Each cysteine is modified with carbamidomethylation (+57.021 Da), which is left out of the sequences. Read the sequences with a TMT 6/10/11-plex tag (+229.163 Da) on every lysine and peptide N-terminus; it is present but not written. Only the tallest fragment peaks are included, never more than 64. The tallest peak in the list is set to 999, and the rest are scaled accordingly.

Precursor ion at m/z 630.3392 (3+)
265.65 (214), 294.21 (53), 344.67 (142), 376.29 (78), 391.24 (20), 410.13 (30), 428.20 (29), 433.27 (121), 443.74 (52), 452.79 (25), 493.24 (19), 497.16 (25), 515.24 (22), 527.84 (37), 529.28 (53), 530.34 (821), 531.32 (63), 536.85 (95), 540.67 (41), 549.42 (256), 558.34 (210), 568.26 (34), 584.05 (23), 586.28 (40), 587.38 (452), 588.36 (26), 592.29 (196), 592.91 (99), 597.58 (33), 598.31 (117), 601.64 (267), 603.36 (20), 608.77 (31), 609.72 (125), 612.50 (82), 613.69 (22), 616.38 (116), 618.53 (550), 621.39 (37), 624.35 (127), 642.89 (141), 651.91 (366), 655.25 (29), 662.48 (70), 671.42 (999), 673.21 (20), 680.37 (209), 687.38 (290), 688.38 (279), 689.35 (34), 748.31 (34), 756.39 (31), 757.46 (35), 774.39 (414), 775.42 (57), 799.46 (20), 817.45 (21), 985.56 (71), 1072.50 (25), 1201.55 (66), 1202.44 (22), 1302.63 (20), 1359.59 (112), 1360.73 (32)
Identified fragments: 376.29 is y1 +K, 433.27 is y2 +G, 530.34 is y3 +P, 265.65 is y3²⁺, 587.38 is y4 +G, 294.21 is y4²⁺, 688.38 is y5 +T, 817.45 is y6 +E, 452.79 is y7²⁺ +S, 558.34 is y9²⁺ +PN, 616.38 is b4, 687.38 is b5 +A, 774.39 is b6 +S, 985.56 is b8 +PN, 1072.50 is b9 +S, 536.85 is b9²⁺, 1201.55 is b10 +E, 1302.63 is b11 +T, 651.91 is b11²⁺, 1359.59 is b12 +G, 680.37 is b12²⁺, 799.46 is y6-H2O, 443.74 is y7-H2O²⁺, 549.42 is y9-H2O²⁺, 598.31 is b4-H2O, 756.39 is b6-H2O, 527.84 is b9-H2O²⁺, 592.29 is b10-H2O²⁺, 642.89 is b11-H2O²⁺, 748.31 is b14-H2O²⁺, 344.67 is y5²⁺ or b5²⁺, 601.64 is b10²⁺ or y10²⁺, 671.42 is b12-H2O²⁺ or y5-NH3, 624.35 is p-H2O³⁺, 531.32 is y3+i, 689.35 is y5+i, 775.42 is b6+i, 1202.44 is b10+i, 1360.73 is b12+i
Top hit: GDTLASPNSETGPGK (99%)
Mods: only the fixed ones | Formula: C74[13C]8H135N19[15N]2O29 | Share of listed intensity explained: 82% | Cleavages seen: 10 of 14 | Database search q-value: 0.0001 | Protein match: Rho GTPase-activating protein 25 (ARHGAP25, P42331) | Organism: Homo sapiens

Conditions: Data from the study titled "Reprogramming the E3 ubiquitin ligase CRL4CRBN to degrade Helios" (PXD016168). The sample originates from Homo sapiens. Urea lysis, reduction/alkylation, methanol/chloroform precipitation, LysC/trypsin digestion, TMT 11-plex labelling, high-pH reversed-phase fractionation into 24 pooled fractions; nanoLC 190 min gradient on Orbitrap Fusion Lumos. Experimental condition: run type: fraction series; strain: Jurkat; material: cells; health: T-cell acute lymphoblastic leukemia cell line; time: 4 hours; tmt channels: vehicle (DMSO) x3, ALV1 1 µM, ALV2 1 µM; fraction: 3. The proteins had been digested by trypsin. The peptide ions were fragmented by CID; the mass spectrometer was Orbitrap Fusion Lumos. Fragment masses are of low resolution, good to about 0.5 m/z.